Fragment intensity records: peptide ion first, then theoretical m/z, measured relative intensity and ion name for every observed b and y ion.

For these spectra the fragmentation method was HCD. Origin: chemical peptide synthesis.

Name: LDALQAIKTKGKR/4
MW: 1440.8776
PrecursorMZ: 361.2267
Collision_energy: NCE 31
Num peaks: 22
175.119 38 y1
229.118 19 b2
295.193 4 y5^2
300.155 16 b3
303.214 3 y2
343.889 3 y9^3
359.240 40 y6^2
360.235 31 y3
381.584 12 y10^3
405.263 4 y11^3
413.239 3 b4
415.782 25 y7^2
443.605 7 y12^3
451.301 100 y8^2
488.330 22 y4
515.330 76 y9^2
571.872 59 y10^2
589.378 59 y5
607.391 4 y11^2
717.473 40 y6
830.557 15 y7
901.594 12 y8

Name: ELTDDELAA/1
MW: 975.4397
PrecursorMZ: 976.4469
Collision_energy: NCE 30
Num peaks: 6
243.134 71 b2
344.182 18 b3
459.209 31 b4
574.235 88 b5
703.278 100 b6
816.362 21 b7

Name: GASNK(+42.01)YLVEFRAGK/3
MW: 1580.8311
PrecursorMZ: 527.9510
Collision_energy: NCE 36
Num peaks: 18
129.066 25 b2
147.113 14 y1
216.098 3 b3
275.171 3 y3
289.674 10 y5^2
354.195 8 y6^2
403.730 15 y7^2
431.272 9 y4
460.272 14 y8^2
541.803 16 y9^2
578.341 52 y5
626.856 14 y10^2
663.310 4 b6
707.383 100 y6
727.394 3 y12^2
806.452 96 y7
919.536 61 y8
1082.599 45 y9

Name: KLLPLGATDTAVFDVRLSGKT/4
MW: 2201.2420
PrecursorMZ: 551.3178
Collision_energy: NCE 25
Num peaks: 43
120.066 6 y1
242.186 6 b2
248.160 1 y2
283.207 1 b5^2
305.182 3 y3
311.718 9 b6^2
347.237 8 b7^2
355.270 45 b3
374.549 6 y10^3
380.737 58 y7^2
392.214 1 y4
397.760 12 b8^2
431.910 8 y12^3
438.251 9 y8^2
452.323 26 b4
455.274 3 b9^2
503.935 13 y14^3
505.798 15 b10^2
511.785 63 y9^2
541.316 6 b11^2
561.319 100 y10^2
565.407 22 b5
590.850 3 b12^2
596.838 83 y11^2
616.667 18 y18^3
622.429 51 b6
647.362 77 y12^2
654.362 3 y19^3
661.399 1 y6
693.466 50 b7
704.875 71 y13^2
755.399 45 y14^2
760.468 6 y7
790.918 6 y15^2
794.513 9 b8
819.428 23 y16^2
875.495 8 y8
875.970 1 y17^2
909.540 10 b9
1010.588 3 b10
1022.563 9 y9
1081.625 5 b11
1121.631 1 y10

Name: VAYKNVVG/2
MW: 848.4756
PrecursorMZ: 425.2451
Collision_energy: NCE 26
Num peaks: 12
171.113 25 b2
175.108 11 y2
334.176 1 b3
338.195 5 b6^2
388.219 1 y4
462.271 3 b4
516.314 7 y5
576.314 23 b5
675.382 100 b6
679.377 28 y6
750.414 18 y7
774.451 2 b7

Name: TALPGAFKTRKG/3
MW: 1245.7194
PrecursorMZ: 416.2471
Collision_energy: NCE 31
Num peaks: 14
173.092 17 b2
286.176 1 b3
368.727 2 y6^2
404.245 4 y7^2
432.756 12 y8^2
461.283 6 y4
481.283 100 y9^2
537.825 20 y10^2
573.343 4 y11^2
589.378 6 y5
736.446 6 y6
807.484 2 y7
864.505 8 y8
961.558 4 y9

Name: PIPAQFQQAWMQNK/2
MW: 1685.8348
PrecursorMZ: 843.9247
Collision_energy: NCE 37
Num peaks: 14
147.113 26 y1
211.144 58 b2
261.156 93 y2
389.214 43 y3
520.255 100 y4
706.334 68 y5
738.856 13 y12^2
777.371 60 y6
905.430 38 y7
1033.488 25 y8
1180.557 44 y9
1308.615 12 y10
1379.652 13 y11
1476.705 15 y12

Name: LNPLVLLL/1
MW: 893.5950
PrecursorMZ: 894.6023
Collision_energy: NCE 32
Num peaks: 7
228.134 72 b2
245.186 16 y2
325.187 74 b3
438.271 63 b4
537.340 100 b5
650.424 39 b6
763.508 15 b7